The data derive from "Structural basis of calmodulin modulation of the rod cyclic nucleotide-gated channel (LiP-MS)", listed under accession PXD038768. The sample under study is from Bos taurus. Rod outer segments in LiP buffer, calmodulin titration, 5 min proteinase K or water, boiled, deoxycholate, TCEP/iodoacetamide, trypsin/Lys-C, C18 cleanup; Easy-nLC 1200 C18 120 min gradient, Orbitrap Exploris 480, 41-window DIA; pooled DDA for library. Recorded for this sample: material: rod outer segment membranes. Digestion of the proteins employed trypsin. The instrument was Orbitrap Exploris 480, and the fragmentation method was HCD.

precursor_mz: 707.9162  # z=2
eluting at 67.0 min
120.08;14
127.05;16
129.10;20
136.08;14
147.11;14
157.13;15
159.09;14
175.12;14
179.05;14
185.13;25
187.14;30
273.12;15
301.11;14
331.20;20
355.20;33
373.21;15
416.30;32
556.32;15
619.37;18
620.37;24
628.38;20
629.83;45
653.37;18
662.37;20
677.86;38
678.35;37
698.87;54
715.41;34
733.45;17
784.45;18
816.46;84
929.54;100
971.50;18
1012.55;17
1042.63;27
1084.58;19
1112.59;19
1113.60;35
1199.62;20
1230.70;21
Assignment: IASTILTSPDLRK [confident]
Modifications: none | Molecular formula: C62H111N17O20 | Error: -0.9 ppm | Bond coverage: 8 of 12 | Measured neutral mass: 1413.818 Da
Annotation: 929.54 (y8) | 816.46 (y7) | 715.41 (y6) | 355.20 (b4-H2O) | 416.30 (y3) | 1042.63 (y9) | 185.13 (b2) | 1230.70 (y11) | 129.10 (y1-H2O) | 628.38 (y5) | 157.13 (a2) | 373.21 (b4) | 147.11 (y1)